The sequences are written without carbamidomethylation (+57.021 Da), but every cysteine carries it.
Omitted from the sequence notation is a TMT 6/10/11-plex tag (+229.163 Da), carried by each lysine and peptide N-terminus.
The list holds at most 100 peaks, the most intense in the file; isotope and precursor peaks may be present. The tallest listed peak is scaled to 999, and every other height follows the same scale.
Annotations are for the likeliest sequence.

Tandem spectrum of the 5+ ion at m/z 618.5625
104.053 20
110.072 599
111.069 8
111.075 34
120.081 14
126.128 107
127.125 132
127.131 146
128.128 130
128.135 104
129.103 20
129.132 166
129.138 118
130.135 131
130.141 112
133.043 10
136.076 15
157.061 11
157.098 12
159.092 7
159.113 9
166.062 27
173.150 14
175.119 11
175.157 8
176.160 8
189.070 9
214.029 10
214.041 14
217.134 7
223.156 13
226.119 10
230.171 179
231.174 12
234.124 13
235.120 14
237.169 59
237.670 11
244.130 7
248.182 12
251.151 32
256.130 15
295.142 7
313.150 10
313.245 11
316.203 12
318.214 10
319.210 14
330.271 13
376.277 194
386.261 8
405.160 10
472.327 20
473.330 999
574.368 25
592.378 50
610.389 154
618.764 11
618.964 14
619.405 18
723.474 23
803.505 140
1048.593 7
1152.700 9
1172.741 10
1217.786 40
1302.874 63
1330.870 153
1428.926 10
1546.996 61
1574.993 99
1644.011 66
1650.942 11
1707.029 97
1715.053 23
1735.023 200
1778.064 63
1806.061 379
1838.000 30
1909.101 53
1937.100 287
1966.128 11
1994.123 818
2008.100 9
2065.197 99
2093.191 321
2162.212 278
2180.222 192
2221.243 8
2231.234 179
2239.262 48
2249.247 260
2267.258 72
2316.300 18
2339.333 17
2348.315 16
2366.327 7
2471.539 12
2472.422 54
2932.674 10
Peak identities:
imm. M	104.05
imm. H	110.07
imm. H iso1	111.08
imm. F	120.08
reporter ion	126.13
reporter ion	127.13
reporter ion	127.13
reporter ion	128.13
reporter ion	128.14
GV-CO internal	129.10
reporter ion	129.13
reporter ion	129.14
reporter ion	130.14
reporter ion	130.14
imm. C(cam)	133.04
GV internal	157.10
MG internal	189.07
IH-CO internal	223.16
GVS-H2O internal	226.12
intact tag	230.17
intact tag iso1	231.17
HP internal	235.12
y2²⁺	237.17
y2²⁺ iso1	237.67
GVS internal	244.13
IH internal	251.15
y1	376.28
PFC internal	405.16
y2	473.33
y3-H2O	592.38
y3	610.39
y4	723.47
b3	803.51
y9	1152.70
b5	1217.79
a6	1302.87
b6	1330.87
a8	1547.00
b8	1574.99
a9	1707.03
b9	1735.02
a10	1778.06
b10	1806.06
a11	1909.10
b11	1937.10
a12	1966.13
b12	1994.12
a13	2065.20
b13	2093.19
b14-H2O	2162.21
b14	2180.22
a15	2239.26
b15-H2O	2249.25
b15	2267.26
b16-H2O	2348.32
b16	2366.33
Proposed sequence: TKDGKLPFCAMGVSSVIHPK, 0.99
Modified residues: only the fixed ones | Precursor error: +0.4 ppm | Matched intensity: 90% | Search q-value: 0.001 | Protein match: Oxygen-dependent coproporphyrinogen-III oxidase, mitochondrial (CPOX, P36551) | Neutral mass: 3087.776 Da

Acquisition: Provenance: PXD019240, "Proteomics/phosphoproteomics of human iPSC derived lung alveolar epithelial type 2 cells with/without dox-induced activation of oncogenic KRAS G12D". The sample comes from Homo sapiens. Experimental condition: strain: iPSC line with NKX2-1 GFP and SFTPC tdTomato reporters; material: iPSC-derived alveolar epithelial type 2 cells; genotype: doxycycline-inducible KRAS G12D in AAVS1; extract: whole proteome; tmt mix: doxycycline vs vehicle. Protease used: trypsin. MS used: Q Exactive HF-X. Where isotope peaks gave a fragment's charge, it was converted to its singly charged m/z.